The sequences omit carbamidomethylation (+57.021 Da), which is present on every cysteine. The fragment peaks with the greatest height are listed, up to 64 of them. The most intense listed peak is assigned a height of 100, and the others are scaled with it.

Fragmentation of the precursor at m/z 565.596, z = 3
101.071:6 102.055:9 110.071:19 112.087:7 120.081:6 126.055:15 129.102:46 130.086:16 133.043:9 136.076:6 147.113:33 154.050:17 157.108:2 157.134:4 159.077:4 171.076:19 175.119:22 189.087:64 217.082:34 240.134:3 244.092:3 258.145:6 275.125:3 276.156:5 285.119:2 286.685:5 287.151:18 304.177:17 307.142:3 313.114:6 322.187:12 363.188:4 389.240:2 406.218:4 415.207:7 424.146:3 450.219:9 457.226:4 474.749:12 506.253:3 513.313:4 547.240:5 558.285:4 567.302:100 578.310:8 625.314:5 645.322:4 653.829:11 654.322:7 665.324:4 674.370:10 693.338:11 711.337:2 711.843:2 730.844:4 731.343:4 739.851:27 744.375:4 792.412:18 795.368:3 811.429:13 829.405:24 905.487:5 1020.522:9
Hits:
#1 SEGDGTQDIVDKSSEK	high
Modified residues: none; Formula: C67H111N19O32; Theoretical neutral mass: 1693.7643 Da; Intensity explained: 45%; Bonds covered: 13 of 15; Protein: Telomere-associated protein RIF1 (RIF1, Q5UIP0); Location: 1513-1528; Taxon: Homo sapiens; Residues whose order the peaks leave open: S1-E2, T6-Q7
Peak assignments:
- 147.113: y1
- 276.156: y2
- 363.188: y3
- 450.219: y4
- 578.310: y5
- 693.338: y6
- 792.412: y7
- 905.487: y8
- 1020.522: y9
- 625.314: y11^2
- 653.829: y12^2
- 711.337: y13^2
- 739.851: y14^2
- 217.082: b2
- 129.102: y1-H2O
- 130.086: y1-NH3
- 258.145: y2-H2O
- 645.322: y12-NH3^2
- 730.844: y14-H2O^2
- 731.343: y14-NH3^2
- 795.368: y15-H2O^2
- 189.087: a2
- 101.071: imm. Q
- 102.055: imm. E
- 711.843: y13^2 13C

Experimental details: Taxon: Homo sapiens. Recorded for this sample: strain: primary erythroid progenitor (CFU-E) cells; material: whole cell lysate; clinical group: healthy donor; treatment: unstimulated, growth factor deprived; method: label-free LC-MS/MS, Q Exactive. enzyme=trypsin. Fragmentation by HCD.